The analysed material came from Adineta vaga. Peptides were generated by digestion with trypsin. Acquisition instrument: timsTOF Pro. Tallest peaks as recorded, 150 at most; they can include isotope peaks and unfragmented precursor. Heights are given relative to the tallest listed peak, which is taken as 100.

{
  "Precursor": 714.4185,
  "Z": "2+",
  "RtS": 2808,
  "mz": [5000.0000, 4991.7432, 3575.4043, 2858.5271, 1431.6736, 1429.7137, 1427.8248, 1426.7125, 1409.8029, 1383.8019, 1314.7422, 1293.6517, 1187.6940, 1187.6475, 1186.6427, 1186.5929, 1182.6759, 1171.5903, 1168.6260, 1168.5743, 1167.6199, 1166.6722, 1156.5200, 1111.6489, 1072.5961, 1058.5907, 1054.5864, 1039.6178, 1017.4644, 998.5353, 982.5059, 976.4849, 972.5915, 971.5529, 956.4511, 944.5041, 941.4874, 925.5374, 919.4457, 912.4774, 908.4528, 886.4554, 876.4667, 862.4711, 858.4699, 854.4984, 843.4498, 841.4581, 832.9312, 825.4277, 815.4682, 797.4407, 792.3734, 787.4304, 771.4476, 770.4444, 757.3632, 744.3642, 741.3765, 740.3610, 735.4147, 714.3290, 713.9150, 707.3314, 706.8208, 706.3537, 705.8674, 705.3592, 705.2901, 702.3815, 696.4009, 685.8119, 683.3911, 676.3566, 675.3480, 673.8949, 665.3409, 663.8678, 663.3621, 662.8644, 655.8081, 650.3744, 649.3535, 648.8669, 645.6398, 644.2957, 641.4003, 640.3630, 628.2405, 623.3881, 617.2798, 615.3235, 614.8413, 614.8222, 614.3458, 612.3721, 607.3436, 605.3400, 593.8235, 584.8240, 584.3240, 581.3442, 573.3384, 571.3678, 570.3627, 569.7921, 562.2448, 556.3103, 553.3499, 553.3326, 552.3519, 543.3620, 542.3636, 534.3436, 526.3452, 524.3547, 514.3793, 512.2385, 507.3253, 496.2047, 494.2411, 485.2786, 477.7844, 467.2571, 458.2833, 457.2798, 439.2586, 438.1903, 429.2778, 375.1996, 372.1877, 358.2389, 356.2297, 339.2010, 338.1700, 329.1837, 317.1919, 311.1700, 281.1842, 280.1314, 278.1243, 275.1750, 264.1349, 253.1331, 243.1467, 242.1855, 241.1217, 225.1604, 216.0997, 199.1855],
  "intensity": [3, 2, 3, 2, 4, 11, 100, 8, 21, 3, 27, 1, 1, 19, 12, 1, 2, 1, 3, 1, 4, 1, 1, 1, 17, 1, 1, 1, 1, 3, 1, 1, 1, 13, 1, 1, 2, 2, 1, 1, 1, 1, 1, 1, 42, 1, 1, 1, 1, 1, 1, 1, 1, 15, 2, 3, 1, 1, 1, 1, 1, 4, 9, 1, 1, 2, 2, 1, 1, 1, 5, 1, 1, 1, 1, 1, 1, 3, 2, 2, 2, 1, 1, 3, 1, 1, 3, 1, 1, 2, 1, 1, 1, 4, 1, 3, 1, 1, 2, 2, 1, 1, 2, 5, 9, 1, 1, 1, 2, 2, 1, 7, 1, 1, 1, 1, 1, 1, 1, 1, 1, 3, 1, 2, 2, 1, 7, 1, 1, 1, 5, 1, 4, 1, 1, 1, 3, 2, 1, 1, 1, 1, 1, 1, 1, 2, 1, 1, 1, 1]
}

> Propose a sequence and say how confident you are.
1) LKNTLAEDLIAAR (confidence 0.99)

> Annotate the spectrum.
317.1919 y3 +AAR, 543.3620 y5 +LI, 787.4304 y7 +ED, 858.4699 y8 +A, 971.5529 y9 +L, 1072.5961 y10 +T, 1186.6427 y11 +N, 593.8235 y11^2, 1314.7422 y12 +K, 242.1855 b2 +LK, 356.2297 b3 +N, 457.2798 b4 +T, 570.3627 b5 +L, 641.4003 b6 +A, 770.4444 b7 +E, 1111.6489 b10 +DLI, 1182.6759 b11 +A, 1054.5864 y10-18, 584.8240 y11-18^2, 648.8669 y12-18^2, 649.3535 y12-17^2, 225.1604 b2-17, 339.2010 b3-17, 552.3519 b5-18, 553.3326 b5-17, 623.3881 b6-18, 542.3636 a5, 1427.8248 parent, 216.0997 int(NT), 243.1467 int(KN), 311.1700 int(NTL-18), 329.1837 int(NTL), 571.3678 b5 13C, 771.4476 b7 13C
Looks chimeric with: KLQLELEALQNK/2 at m/z 713.92, with 573.3384 y5, 612.3721 b5, 702.3815 y6, 815.4682 y7, 854.4984 b7, 925.5374 b8, 944.5041 y8, 1166.6722 b10